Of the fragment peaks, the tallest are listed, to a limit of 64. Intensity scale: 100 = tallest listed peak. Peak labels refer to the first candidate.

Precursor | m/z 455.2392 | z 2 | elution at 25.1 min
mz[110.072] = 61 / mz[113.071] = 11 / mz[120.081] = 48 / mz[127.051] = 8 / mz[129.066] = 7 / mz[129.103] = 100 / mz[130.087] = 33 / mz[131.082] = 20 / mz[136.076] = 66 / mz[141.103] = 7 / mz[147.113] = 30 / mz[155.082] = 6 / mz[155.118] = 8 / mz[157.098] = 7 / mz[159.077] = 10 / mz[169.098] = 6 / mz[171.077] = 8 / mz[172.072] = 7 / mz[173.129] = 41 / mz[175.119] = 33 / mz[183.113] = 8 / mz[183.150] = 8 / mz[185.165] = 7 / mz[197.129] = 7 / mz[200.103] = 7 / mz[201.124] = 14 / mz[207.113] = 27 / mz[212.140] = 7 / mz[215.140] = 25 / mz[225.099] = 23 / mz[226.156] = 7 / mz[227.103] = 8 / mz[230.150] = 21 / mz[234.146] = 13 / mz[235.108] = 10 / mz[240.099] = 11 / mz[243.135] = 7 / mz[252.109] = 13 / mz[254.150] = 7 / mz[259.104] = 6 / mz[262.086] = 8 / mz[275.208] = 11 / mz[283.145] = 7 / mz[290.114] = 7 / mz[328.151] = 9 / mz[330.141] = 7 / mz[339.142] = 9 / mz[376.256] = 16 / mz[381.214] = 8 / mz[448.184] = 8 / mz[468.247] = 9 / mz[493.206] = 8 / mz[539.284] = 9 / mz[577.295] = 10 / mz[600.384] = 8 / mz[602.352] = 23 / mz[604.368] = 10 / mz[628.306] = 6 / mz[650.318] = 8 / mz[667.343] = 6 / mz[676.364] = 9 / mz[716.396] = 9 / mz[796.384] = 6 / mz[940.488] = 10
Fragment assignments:
y(1) +K	147.113
y(2) +S	234.146
y(3) +F	381.214
y(4) +S	468.247
y(5) +A	539.284
y(6) +Q	667.343
y(7) +E	796.384
b(2) +IE	243.135
y(1)-H2O	129.103
y(1)-NH3	130.087
y(6)-NH3	650.318
a(2)	215.140
immonium F	120.081
Candidates, best first:
1. IEQASFSK | 99%
Modified residues: none
Chemical formula: C40H64N10O14
Calculated mass: 908.4603 Da
Error: +3.8 ppm
Explained intensity: 31%
Bond coverage: 7 of 7
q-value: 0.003
Organism: Mus musculus
Observed mass: 908.464 Da
Peptide ends: one end was not made by the enzyme
Residues whose order the peaks leave open: none

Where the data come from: The origin of the sample is Mus musculus. The sample: strain: C57BL/6J; material: isolated lung alveolar type 2 cells; genotype: Sftpc I73T knock-in with Emc3 deletion in AT2 cells (I73T/CreERT;Emc3 flox/flox). Digestion was done with trypsin. Acquired on Q Exactive HF with HCD.